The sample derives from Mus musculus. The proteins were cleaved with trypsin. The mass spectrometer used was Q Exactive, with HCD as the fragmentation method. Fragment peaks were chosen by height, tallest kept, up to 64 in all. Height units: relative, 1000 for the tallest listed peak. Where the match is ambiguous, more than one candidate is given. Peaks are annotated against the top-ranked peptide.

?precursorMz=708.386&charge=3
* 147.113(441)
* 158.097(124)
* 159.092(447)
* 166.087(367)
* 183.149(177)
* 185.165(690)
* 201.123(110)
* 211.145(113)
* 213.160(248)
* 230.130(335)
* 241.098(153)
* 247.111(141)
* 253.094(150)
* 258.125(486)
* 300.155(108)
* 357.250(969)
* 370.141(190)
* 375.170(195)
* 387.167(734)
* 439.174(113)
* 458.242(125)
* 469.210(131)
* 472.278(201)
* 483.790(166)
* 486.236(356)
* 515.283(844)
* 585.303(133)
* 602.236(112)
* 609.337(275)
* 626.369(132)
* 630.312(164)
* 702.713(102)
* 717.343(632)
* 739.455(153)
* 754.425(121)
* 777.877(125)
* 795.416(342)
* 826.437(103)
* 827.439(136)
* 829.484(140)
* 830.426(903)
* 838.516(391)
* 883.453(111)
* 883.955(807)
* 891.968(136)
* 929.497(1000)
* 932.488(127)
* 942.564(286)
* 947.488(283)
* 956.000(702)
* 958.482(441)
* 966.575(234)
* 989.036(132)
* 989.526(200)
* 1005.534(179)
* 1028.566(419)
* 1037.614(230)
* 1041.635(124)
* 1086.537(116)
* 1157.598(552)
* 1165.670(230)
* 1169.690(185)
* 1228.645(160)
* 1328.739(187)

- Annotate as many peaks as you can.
  - y1, 147.113
- y3, 357.250
- y4, 472.278
- y5, 609.337
- y6, 795.416
- y7, 958.482
- y8, 1086.537
- y13++, 827.439
- y14++, 891.968
- y15++, 956.000
- y16++, 1005.534
- b2, 213.160
- b5, 626.369
- b6, 739.455
- b7, 838.516
- b8, 966.575
- b8++, 483.790
- b9, 1037.614
- b10, 1165.670
- b11, 1328.739
- b13++, 826.437
- b14++, 883.955
- b15++, 932.488
- y14-NH3++, 883.453
- y15-NH3++, 947.488
- a2, 185.165
- precursor-NH3+++, 702.713
- int. PI-CO, 183.149
- int. PI, 211.145
- int. HD, 253.094
- int. WHD, 439.174
- int. YWHD, 602.236
- imm W, 159.092

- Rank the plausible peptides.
    LVQERLVQAQYWHDPIK - 99%
Apparently also in the isolation window: WAEVVLSDPEAAK (2+), giving b2 258.125, b3 387.167, b4 486.236, y5 515.283, b5 585.303, y6 630.312, y7 717.343, y8 830.426, y9 929.497, y10 1028.566, y12 1228.645